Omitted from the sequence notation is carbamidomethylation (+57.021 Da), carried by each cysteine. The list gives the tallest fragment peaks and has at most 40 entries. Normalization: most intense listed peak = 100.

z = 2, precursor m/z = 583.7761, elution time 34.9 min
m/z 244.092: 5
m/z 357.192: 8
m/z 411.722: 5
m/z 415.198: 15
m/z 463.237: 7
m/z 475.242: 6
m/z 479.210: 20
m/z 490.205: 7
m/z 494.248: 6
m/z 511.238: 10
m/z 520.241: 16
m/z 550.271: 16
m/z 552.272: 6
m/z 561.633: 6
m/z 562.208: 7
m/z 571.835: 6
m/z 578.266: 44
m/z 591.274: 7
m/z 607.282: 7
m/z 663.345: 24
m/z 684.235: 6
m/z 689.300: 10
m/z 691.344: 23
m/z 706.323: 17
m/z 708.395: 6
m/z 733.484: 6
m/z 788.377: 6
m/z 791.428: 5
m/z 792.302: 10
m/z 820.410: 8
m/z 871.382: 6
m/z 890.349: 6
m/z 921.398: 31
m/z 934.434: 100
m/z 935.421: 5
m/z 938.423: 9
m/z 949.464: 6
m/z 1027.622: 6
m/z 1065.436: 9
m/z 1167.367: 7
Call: VEWYLQDVD (prob. 98%)
PTMs: none | Chemical formula: C54H75N11O18 | Error: +7.3 ppm | Bonds covered: 5 of 8 | Precursor neutral mass: 1165.538 Da
Ion assignments: 244.092 = int. QD, 415.198 = b3, 463.237 = int. WYL, 520.241 = int. YLQD, 578.266 = b4, 691.344 = b5, 921.398 = y7-NH3, 934.434 = b7, 938.423 = y7

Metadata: The sample comes from Phytophthora nicotianae. Recorded for this sample: material: zoospore flagella membrane fraction; time: zoospore stage; medium: V8 liquid medium, then 2% water agar for 7 days, zoospores released in water; extract: membrane-enriched (Mem-PER), SDS-PAGE gel band in-gel tryptic digest. Enzyme used for proteolysis: trypsin. Recorded on timsTOF Pro.